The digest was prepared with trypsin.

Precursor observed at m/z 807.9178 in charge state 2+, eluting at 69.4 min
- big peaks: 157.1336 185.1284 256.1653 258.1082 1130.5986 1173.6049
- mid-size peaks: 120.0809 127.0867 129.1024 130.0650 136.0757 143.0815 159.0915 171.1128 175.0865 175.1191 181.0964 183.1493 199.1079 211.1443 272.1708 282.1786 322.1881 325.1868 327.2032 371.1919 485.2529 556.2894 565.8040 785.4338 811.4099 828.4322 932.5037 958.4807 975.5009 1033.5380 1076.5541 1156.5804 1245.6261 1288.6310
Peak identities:
- y1 +R, 175.1191
- y2 +F, 322.1881
- y3 +Y, 485.2529
- y4 +A, 556.2894
- y6 +TK[Carbamyl], 828.4322
- y7 +F, 975.5009
- y8 +T, 1076.5541
- y9 +P, 1173.6049
- y10 +D, 1288.6310
- b2 +AL, 185.1284
- b3 +A, 256.1653
- b4 +A, 327.2032
- b11, 1130.5986
- b11²⁺, 565.8040
- y6-NH3, 811.4099
- y7-NH3, 958.4807
- y9-NH3, 1156.5804
- a2, 157.1336
- internal AA, 143.0815
- internal PT-CO, 171.1128
- internal PT-H2O, 181.0964
- internal PT, 199.1079
- internal AAD, 258.1082
- internal LAAD, 371.1919
- imm(F), 120.0809
- imm(Y), 136.0757
First choice: ALAADPTFTK[Carbamyl]AYFR (high, 90%)
Mass error: +0.5 ppm
Bonds covered: 11 of 13
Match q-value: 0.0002
From protein: Uncharacterized protein (PTSG_12496, F2UF14)
Species: Salpingoeca rosetta